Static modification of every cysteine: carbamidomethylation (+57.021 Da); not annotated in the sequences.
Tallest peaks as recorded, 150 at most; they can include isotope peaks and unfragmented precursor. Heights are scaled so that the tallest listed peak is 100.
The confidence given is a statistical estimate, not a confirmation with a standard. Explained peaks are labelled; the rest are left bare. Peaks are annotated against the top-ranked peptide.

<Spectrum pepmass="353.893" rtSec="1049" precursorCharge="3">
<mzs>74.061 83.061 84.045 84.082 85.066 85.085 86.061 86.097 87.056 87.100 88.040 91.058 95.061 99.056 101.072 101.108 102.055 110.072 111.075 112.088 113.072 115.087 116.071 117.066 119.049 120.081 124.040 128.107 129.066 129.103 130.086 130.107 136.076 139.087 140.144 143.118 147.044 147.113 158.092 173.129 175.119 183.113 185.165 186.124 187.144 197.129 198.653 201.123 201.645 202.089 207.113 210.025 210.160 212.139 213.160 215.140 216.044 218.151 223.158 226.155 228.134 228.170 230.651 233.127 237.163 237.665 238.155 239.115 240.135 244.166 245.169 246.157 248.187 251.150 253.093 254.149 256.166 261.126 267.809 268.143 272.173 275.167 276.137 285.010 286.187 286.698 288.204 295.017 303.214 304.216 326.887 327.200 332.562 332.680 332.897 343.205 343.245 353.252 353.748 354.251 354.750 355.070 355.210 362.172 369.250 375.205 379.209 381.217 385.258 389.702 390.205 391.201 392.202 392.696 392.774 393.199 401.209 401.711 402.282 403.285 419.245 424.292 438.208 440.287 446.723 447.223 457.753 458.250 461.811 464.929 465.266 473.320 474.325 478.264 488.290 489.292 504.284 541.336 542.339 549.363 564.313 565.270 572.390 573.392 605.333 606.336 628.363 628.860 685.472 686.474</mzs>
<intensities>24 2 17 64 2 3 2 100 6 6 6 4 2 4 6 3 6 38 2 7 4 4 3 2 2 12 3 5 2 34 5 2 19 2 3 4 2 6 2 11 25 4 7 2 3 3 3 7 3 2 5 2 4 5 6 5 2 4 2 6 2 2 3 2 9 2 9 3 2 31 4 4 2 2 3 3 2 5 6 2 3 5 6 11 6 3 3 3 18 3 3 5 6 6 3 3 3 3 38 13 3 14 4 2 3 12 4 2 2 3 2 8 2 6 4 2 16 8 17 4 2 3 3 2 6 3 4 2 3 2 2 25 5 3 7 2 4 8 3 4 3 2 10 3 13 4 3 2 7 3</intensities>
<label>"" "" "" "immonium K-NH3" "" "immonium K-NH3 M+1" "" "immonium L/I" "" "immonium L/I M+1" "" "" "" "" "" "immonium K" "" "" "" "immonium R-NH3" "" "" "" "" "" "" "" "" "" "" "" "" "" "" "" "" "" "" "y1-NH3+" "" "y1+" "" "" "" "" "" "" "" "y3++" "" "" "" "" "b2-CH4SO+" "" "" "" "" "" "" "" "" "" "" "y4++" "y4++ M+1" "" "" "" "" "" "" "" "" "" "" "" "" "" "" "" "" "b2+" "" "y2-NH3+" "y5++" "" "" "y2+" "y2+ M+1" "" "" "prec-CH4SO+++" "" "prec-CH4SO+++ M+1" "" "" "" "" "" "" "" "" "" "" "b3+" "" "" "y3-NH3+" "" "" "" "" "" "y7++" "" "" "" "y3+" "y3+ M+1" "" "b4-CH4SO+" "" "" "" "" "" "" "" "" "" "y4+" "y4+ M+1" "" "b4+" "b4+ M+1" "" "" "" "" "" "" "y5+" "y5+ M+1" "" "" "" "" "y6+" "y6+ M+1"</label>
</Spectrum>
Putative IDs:
  M[+15.9949]KVLVAVKR: 99%
PTMs: oxidation on M1
Bonds covered: 7 of 8
Order taken from the database: M1-K2

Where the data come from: Enzyme: trypsin. Setup: Q Exactive HF, HCD.